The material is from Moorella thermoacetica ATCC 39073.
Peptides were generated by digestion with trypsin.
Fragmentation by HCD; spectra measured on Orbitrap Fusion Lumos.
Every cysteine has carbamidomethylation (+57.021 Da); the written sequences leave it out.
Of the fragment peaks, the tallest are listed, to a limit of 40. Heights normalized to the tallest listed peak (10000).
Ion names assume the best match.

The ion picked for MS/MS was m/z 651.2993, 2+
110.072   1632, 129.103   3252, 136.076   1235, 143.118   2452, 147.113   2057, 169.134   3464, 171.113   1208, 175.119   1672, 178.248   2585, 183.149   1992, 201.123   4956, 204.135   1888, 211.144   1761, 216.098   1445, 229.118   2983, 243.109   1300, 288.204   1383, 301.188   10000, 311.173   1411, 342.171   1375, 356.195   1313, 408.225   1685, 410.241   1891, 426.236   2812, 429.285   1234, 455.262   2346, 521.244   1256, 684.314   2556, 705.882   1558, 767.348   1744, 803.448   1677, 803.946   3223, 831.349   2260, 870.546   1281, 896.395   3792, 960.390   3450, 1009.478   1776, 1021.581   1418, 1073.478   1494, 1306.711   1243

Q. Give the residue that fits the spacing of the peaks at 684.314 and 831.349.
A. A gap of 147.035 fits methionine (M) with oxidation, residue mass 147.035.

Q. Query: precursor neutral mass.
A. The m/z less the proton mass (1.00728), all multiplied by 2, is 1300.584 Da.

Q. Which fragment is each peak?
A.
mz,ion
175.119,y1 +R
684.314,y5
831.349,y6 +M[Oxidation]
960.390,y7 +E
1073.478,y8 +I
229.118,b2 +DI
767.348,y6-CH4SO
896.395,y7-CH4SO
1009.478,y8-CH4SO
201.123,a2
136.076,imm Y

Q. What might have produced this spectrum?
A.
#1 DIIEM[Oxidation]YMNTR (99%)
Probably co-isolated: VGNALPLSQIPVGTMVHNVELKPGK (4+), giving y1 147.113, y2 204.135, y3 301.188, y4 429.285, b5 455.262, y9 1021.581